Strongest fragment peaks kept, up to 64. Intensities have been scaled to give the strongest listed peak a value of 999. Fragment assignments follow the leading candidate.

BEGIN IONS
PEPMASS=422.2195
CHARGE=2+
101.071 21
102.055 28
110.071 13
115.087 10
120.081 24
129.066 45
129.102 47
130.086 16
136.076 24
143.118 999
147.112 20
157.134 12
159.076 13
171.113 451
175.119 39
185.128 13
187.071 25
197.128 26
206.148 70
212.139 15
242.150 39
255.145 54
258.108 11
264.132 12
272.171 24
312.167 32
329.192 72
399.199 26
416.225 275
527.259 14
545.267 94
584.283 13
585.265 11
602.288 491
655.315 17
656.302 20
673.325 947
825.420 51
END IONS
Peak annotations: 175.12 y1 +R | 272.17 y2 +P | 329.19 y3 +G | 416.23 y4 +S | 545.27 y5 +E | 602.29 y6 +G | 673.33 y7 +A | 171.11 b2 +GL | 242.15 b3 +A | 255.15 y2-NH3 | 312.17 y3-NH3 | 399.20 y4-NH3 | 527.26 y5-H2O | 264.13 y5-H2O++ | 584.28 y6-H2O | 585.27 y6-NH3 | 655.32 y7-H2O | 656.30 y7-NH3 | 143.12 a2 | 101.07 internal AG-CO | 129.07 internal AG | 157.13 internal LA-CO | 159.08 internal GE-CO | 185.13 internal LA | 187.07 internal GE | 258.11 internal AGE | 102.06 imm E
Top hit: GLAGESGPR (almost certain)
Mods: none
Molecular formula: C34H58N12O13
Share of listed intensity explained: 92%
Bond coverage: 7 of 8
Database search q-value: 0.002
Order not fixed by the main ion series: G1-L2

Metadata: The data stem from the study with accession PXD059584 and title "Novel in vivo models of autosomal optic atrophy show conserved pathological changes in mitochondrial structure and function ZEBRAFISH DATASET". The biological source of the sample is Danio rerio. The peptides result from digestion with trypsin. Acquired on Q Exactive. Fragment m/z values are singly charged equivalents where a charge could be assigned, and as recorded otherwise.